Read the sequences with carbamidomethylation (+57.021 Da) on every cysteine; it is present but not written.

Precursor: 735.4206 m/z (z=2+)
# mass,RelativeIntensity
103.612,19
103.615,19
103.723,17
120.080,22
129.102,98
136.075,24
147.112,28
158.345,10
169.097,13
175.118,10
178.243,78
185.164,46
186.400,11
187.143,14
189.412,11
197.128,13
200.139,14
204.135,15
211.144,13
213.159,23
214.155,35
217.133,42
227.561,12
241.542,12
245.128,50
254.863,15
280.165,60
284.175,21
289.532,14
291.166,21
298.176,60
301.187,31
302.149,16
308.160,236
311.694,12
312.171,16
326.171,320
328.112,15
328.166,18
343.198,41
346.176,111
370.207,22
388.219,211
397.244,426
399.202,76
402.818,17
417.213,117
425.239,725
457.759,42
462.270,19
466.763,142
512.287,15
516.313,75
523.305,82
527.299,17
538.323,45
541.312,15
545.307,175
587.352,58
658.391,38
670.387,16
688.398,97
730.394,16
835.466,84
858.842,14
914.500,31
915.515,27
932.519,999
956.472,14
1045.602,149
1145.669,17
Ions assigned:
mz,ion
147.11,y1 +K
204.14,y2 +G
291.17,y3 +S
388.22,y4 +P
516.31,y5 +K
587.35,y6 +A
688.40,y7 +T
835.47,y8 +F
932.52,y9 +P
466.76,y9++
1045.60,y10 +L
523.31,y10++
326.17,b3 +[-18.0106]-ETI
425.24,b4 +V
538.32,b5 +L
129.10,y1-H2O
370.21,y4-H2O
670.39,y7-H2O
914.50,y9-H2O
457.76,y9-H2O++
308.16,b3-H2O
298.18,a3
397.24,a4
185.16,int IV-CO
200.14,int AK
211.14,int LP
213.16,int IV
217.13,int PF-CO
245.13,int PF
301.19,int TAK
328.17,int PFT-H2O
346.18,int PFT
417.21,int PFTA
545.31,int PFTAK
120.08,imm. F
Likeliest peptide: [-18.0106]-ETIVLPFTAKPSGK
Certainty: 35%
Next best: [-18.0106]-ETLVLPFTAKPSGK (35%)
Mass alone cannot separate the I and L versions.
Neutral mass: 1468.827 Da

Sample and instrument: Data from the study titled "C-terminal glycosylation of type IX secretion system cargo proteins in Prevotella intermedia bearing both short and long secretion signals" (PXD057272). Source species: Prevotella intermedia ATCC 25611 = DSM 20706. Sample details: strain: ATCC 25611; medium: brain-heart infusion and tryptic soy broth with hemin, vitamin K and cysteine; time: 24 h growth. Enzyme used for proteolysis: trypsin. Spectra were recorded on Orbitrap Fusion Lumos using HCD fragmentation.